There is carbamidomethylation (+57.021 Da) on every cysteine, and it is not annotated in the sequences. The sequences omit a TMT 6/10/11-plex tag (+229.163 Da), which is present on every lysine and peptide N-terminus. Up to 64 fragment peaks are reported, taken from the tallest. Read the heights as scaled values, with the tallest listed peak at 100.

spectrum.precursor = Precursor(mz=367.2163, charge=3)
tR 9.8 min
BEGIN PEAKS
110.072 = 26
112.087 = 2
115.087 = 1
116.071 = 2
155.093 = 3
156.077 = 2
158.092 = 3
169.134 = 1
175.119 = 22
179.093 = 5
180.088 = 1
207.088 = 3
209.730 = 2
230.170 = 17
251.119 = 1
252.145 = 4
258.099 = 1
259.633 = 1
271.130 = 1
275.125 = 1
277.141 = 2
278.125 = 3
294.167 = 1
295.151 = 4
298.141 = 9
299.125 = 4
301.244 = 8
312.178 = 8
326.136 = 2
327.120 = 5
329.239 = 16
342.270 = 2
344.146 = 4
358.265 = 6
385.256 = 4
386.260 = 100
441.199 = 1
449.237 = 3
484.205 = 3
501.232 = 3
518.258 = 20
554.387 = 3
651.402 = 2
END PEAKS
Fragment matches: 175.12 [y1 +R], 312.18 [y2 +H], 449.24 [y3 +H], 518.26 [y4 +S(-h2o)], 259.63 [y4 2+], 329.24 [b1 +V], 386.26 [b2 +G], 651.40 [b5 +PVS(-h2o)], 158.09 [y1-NH3], 294.17 [y2-H2O], 295.15 [y2-NH3], 501.23 [y4-NH3], 251.12 [y4-NH3 2+], 301.24 [a1], 358.27 [a2], 179.09 [int(S(-h2o)H-CO)], 207.09 [int(S(-h2o)H)], 275.13 [int(HH)], 326.14 [int(S(-h2o)HH-H2O)], 344.15 [int(S(-h2o)HH)], 110.07 [H immonium], 112.09 [R-NH3 immonium], 230.17 [tag ion]
Peptide call: VGPVS(-h2o)HHR, 0.90
PTMs: dehydration on S5
Elemental formula: C46[13C]4H79N16[15N]O11
Monoisotopic mass: 1098.6250 Da
Error: +1.9 ppm
Share of listed intensity explained: 83%
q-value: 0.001
Measured neutral mass: 1098.627 Da
Order not fixed by the main ion series: P3-V4

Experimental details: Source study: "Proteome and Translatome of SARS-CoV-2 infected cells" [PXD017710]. Source species: Homo sapiens. Sample details: run type: fraction series; material: cells; fraction: 8. The proteins had been digested by trypsin. The instrument in this experiment was Q Exactive HF; ions were fragmented by HCD.